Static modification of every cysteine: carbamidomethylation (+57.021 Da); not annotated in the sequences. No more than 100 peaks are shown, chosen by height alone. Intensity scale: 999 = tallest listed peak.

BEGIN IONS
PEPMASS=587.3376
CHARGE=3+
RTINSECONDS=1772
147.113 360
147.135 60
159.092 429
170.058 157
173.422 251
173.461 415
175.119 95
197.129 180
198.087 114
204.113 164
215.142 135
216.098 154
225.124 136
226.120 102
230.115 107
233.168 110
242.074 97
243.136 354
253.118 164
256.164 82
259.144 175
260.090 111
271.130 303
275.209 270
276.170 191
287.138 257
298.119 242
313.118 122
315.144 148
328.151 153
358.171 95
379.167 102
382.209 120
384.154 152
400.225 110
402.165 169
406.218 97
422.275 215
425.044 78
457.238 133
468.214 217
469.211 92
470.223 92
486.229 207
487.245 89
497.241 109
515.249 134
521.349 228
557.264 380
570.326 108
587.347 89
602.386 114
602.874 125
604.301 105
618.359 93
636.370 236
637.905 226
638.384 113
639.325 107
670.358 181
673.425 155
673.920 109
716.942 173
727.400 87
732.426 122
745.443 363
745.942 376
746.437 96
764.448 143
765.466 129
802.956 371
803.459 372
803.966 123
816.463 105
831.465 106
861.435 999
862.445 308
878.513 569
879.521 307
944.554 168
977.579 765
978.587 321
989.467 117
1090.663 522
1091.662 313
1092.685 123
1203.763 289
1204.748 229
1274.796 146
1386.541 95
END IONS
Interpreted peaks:
y1: 147.113
y2: 275.209
y3: 422.275
y4: 521.349
y5: 636.370
y7: 878.513
y8: 977.579
y9: 1090.663
y10: 1203.763
y10++: 602.386
y11: 1274.796
y11++: 637.905
y12++: 673.425
y13++: 716.942
y14++: 745.443
y15++: 802.956
b2: 271.130
b3: 328.151
b5: 486.229
b6: 557.264
y5-H2O: 618.359
b2-H2O: 253.118
b5-H2O: 468.214
a2: 243.136
internal GSA-H2O: 198.087
internal GSA: 216.098
internal SAA: 230.115
internal DGS: 260.090
internal FK: 276.170
internal GSAA: 287.138
internal NKD: 358.171
y14++ isotope: 745.942
y14++ 2nd isotope: 746.437
y15++ isotope: 803.459
y15++ 2nd isotope: 803.966
y7 isotope: 879.521
y8 isotope: 978.587
y9 isotope: 1091.662
Candidate: [+42.0106]-LDGSAALLVNKDVFKK
Probability correct: 0.90
Modifications: acetylation on the N-terminus | Formula: C80H134N20O24 | Monoisotopic mass: 1758.9880 Da | Mass error: +1.7 ppm | Share of listed intensity explained: 54% | Cleavages seen: 14 of 15 | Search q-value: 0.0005 | Organism: Fusobacterium nucleatum | Order not fixed by the main ion series: N10-K11

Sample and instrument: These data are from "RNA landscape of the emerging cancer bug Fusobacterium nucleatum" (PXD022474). Origin (species): Fusobacterium nucleatum subsp. nucleatum ATCC 23726. The sample: strain: ATCC 23726. Protein digestion was performed with trypsin. The instrument was Orbitrap Fusion, and the fragmentation method was HCD.